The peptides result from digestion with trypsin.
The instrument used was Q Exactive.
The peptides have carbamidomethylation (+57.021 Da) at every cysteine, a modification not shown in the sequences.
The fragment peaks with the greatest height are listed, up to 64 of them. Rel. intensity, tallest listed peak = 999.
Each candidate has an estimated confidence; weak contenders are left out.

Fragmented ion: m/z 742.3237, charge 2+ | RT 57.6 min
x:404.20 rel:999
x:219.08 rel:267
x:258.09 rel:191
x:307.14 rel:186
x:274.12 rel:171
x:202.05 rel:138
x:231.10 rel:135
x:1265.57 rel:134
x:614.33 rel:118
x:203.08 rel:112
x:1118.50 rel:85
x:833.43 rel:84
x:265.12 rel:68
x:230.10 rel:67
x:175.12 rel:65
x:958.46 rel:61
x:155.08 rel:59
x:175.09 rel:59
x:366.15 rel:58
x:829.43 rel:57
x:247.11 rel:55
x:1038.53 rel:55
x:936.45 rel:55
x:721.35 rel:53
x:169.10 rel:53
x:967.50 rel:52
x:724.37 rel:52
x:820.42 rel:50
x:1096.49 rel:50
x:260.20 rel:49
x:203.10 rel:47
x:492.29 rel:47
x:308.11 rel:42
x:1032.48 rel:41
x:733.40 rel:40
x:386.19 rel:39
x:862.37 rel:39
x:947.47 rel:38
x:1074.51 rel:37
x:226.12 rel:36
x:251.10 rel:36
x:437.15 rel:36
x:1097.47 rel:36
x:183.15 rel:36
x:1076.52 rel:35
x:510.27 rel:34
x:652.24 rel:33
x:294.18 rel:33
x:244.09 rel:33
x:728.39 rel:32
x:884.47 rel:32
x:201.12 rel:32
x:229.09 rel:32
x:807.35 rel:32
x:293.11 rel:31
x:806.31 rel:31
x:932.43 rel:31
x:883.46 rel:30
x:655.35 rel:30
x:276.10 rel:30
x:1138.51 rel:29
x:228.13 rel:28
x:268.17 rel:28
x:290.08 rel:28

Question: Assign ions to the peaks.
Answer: 307.14: y2; 404.20: y3; 614.33: y5; 829.43: y7; 958.46: y8; 1118.50: y9; 1265.57: y10; 219.08: b2; 366.15: b3; 386.19: y3-H2O; 155.08: b2-CH4SO; 806.31: b7-CH4SO; 203.10: int(ET-CO); 230.10: int(PC-CO); 231.10: int(ET); 258.09: int(PC); 290.08: int(CE); 308.11: int(FC); 437.15: int(FCE)

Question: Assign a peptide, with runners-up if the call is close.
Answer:
1. AM(ox)FCETNPIPCK - firm, 99%